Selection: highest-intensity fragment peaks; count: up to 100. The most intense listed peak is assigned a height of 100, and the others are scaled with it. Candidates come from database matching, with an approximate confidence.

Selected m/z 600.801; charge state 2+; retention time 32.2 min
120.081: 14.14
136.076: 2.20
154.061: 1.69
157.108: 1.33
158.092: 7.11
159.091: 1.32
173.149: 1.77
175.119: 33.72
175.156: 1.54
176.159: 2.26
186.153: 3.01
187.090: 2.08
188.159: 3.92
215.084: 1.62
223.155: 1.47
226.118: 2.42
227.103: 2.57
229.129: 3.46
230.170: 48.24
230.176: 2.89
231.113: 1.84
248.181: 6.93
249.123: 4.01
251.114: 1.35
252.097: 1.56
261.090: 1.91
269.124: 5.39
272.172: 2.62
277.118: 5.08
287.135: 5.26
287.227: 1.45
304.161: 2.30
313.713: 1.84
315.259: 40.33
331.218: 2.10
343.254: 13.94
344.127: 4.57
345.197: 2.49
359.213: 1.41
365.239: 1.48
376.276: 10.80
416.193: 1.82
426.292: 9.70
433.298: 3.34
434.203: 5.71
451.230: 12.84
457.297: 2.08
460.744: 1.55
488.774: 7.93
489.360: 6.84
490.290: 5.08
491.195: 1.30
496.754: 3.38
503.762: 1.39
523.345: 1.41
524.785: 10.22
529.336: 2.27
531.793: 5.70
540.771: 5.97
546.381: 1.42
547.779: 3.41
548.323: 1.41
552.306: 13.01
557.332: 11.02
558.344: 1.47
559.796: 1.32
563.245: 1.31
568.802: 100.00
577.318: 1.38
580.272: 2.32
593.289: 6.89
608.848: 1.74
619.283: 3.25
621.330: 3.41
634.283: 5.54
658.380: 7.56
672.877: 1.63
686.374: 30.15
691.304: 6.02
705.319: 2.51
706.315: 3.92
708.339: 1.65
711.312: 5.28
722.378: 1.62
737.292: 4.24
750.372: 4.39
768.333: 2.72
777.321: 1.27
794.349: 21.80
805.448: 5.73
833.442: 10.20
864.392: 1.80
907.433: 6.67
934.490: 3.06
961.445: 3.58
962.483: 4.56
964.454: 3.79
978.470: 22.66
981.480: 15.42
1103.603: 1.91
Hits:
1. [TMT6plex]-IM[Oxidation]MEFER | confident
Modifications: a TMT 6/10/11-plex tag on the N-terminus and oxidation on M2
Chemical formula: C49[13C]4H86N11[15N]O15S2
Calculated monoisotopic mass: 1199.5882 Da
Matched intensity: 58%
Bonds covered: 6 of 6
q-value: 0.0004
Precursor neutral mass: 1199.587 Da
Stretches of unproven order: none
Fragment assignments: 175.119 [y1], 304.161 [y2], 451.230 [y3], 580.272 [y4], 711.312 [y5], 343.254 [b1], 490.290 [b2], 621.330 [b3], 750.372 [b4], 157.108 [y1-H2O], 158.092 [y1-NH3], 287.135 [y2-NH3], 434.203 [y3-NH3], 563.245 [y4-NH3], 794.349 [y6-CH4SO], 426.292 [b2-CH4SO], 557.332 [b3-CH4SO], 686.374 [b4-CH4SO], 833.442 [b5-CH4SO], 962.483 [b6-CH4SO], 315.259 [a1], 722.378 [a4], 568.802 [parent-CH4SO^2+], 120.081 [Imm-F], 230.170 [cleaved tag]

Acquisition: Taxonomy: Rattus norvegicus. The proteins had been digested by trypsin. These are HCD spectra acquired on Orbitrap Fusion.